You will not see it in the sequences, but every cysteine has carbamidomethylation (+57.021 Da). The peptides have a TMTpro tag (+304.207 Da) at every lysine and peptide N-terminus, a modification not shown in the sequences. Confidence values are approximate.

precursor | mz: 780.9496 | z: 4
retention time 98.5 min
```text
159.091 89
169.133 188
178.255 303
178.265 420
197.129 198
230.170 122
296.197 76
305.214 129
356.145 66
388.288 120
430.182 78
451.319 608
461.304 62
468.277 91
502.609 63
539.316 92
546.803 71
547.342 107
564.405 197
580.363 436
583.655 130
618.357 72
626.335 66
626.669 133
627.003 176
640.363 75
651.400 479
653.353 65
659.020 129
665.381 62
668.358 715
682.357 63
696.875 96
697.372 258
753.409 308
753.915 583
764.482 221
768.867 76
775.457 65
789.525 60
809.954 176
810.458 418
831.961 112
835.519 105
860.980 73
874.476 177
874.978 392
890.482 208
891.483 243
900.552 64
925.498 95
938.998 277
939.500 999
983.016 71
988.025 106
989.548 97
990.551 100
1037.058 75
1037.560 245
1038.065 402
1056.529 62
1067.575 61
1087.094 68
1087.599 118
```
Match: no reliable match
Neutral mass: 3119.769 Da

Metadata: The sample was sourced from Mus musculus. The sample: material: heart. Proteolysis: trypsin. Instrument: Orbitrap Fusion Lumos, HCD.